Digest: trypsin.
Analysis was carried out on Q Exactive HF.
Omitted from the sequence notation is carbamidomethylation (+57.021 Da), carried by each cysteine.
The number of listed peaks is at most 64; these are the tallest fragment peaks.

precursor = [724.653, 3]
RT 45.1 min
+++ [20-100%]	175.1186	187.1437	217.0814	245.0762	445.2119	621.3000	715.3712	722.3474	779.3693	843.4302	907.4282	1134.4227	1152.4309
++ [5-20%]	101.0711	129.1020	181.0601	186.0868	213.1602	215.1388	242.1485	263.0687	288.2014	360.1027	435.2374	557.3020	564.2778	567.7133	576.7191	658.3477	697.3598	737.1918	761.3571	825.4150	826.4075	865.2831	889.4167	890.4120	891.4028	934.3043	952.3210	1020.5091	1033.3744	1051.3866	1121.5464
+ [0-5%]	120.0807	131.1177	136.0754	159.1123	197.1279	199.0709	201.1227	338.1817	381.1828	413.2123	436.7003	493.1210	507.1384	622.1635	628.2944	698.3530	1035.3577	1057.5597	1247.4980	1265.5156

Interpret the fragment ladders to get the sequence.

For precursor m/z 724.653 and charge 3+: neutral mass 2170.937 Da.

y series (read from the C-terminus; start 19.018, water plus a proton):
y1 175.1186: +156.1008 = R
y2 288.2014: +113.0828 = L/I
y3 435.2374: +147.0360 = M(+15.99)
y4 564.2778: +129.0404 = E
y5 621.3000: +57.0222 = G
y6 722.3474: +101.0474 = T
y7 779.3693: +57.0219 = G
y8 907.4282: +128.0589 = Q
y9 1020.5091: +113.0809 = L/I
From the last y ion up to MH+: 1151.44 = unidentified residues

The b series goes from the N-terminus, and its starting value is a proton (1.007):
b2 245.0762: +244.0689 = a gap that fits D + E, or M(+15.99) + P (order open)
b3 360.1027: +115.0265 = D
b4 507.1384: +147.0357 = M(+15.99)
b5 622.1635: +115.0251 = D
b6 737.1918: +115.0283 = D
b7 865.2831: +128.0913 = K
b8 952.3210: +87.0379 = S
b9 1051.3866: +99.0656 = V
b10 1152.4309: +101.0443 = T
b11 1265.5156: +113.0847 = L/I

What the steps support is [gap 244.0689]DM(+15.99)DDKSVTLQGTGEM(+15.99)LR; they leave the rest open. Any L could be I.

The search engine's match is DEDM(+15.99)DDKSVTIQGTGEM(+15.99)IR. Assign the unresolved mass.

Gap 244.0689 -> DE (244.070)
Calculated mass 2170.936 Da; observed 2170.937 Da.

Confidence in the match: almost certain, 99%
Marked peaks: Imm-Q 101.0711 | y1 175.1186 | internal-QG 186.0868 | internal-TI-28 187.1437 | internal-TI-18 197.1279 | internal-VT 201.1227 | internal-TI 215.1388 | a2 217.0814 | internal-IQ 242.1485 | b2 245.0762 | internal-DM(+15.99) 263.0687 | y2 288.2014 | b3 360.1027 | y7-18(2+) 381.1828 | y3 435.2374 | y8-18(2+) 445.2119 | internal-DM(+15.99)DD 493.1210 | b4 507.1384 | y5-64 557.3020 | y4 564.2778 | b10-18(2+) 567.7133 | b10(2+) 576.7191 | y5 621.3000 | b5 622.1635 | y6-64 658.3477 | y7-64 715.3712 | y6 722.3474 | b6 737.1918 | y7-18 761.3571 | y7 779.3693 | y8-64 843.4302 | b7 865.2831 | y8-18 889.4167 | y8 907.4282 | b8-18 934.3043 | b8 952.3210 | y9 1020.5091 | b9-18 1033.3744 | b9 1051.3866 | y10-64 1057.5597 | b10-18 1134.4227 | b10 1152.4309 | b11-18 1247.4980 | b11 1265.5156